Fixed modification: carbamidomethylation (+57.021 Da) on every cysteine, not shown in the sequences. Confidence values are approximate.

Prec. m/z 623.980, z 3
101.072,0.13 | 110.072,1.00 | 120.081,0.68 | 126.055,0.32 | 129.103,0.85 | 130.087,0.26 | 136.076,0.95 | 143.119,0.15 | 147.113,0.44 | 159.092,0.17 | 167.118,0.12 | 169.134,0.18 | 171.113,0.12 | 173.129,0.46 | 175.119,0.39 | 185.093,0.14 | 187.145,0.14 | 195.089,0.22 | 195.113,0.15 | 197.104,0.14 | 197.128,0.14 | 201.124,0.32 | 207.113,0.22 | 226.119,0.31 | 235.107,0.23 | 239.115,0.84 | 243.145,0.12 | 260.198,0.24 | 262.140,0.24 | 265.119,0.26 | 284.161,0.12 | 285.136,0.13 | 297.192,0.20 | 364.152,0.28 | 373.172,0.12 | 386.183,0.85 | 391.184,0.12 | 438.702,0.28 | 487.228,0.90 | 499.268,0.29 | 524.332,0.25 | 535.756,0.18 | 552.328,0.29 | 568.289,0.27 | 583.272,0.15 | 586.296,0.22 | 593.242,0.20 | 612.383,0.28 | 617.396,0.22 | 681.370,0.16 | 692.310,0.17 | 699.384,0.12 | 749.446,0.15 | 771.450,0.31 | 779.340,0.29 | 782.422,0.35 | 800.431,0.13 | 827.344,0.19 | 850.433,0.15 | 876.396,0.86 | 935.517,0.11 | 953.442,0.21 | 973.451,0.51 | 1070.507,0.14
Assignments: 147.113 y1+ +K | 262.140 y2+ +D | 391.184 y3+ +E | 593.242 y5+ +SD | 692.310 y6+ +V | 779.340 y7+ +S | 876.396 y8+ +P | 438.702 y8++ | 973.451 y9+ +P | 487.228 y9++ | 1070.507 y10+ +P | 535.756 y10++ | 239.115 b2+ +TH | 386.183 b3+ +F | 499.268 b4+ +I | 586.296 b5+ +S | 699.384 b6+ +L | 800.431 b7+ +T | 129.103 y1-H2O+ | 130.087 y1-NH3+ | 373.172 y3-H2O+ | 568.289 b5-H2O+ | 681.370 b6-H2O+ | 782.422 b7-H2O+ | 167.118 int. PP-CO | 173.129 int. IS-CO | 185.093 int. PS | 195.113 int. PP | 201.124 int. IS | 284.161 int. PSV | 285.136 int. HF | 583.272 int. PPSVSD | 110.072 immonium H | 120.081 immonium F
Proposed sequence: THFISLTPPPSVSDEDK
How sure: 99%
Alternative assignments: none
Modified residues: none; Elemental formula: C83H128N20O29; Monoisotopic mass: 1868.9156 Da; Matched intensity: 63%; Source protein: Phosphoribosylaminoimidazole-succinocarboxamide synthase (ad-3A, Q1K910); Location: 79-95; Protein's organism: Neurospora crassa; Observed mass: 1868.918 Da

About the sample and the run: Taxonomy: Neurospora crassa. Recorded for this sample: strain: FGSC 2489; genotype: wild type; medium: Vogel's salts, pre-grown on 2% sucrose; treatment: cellobiose; dose: 0.5%; time: 2 minute. Digestion was done with trypsin. Spectra were acquired on Q Exactive.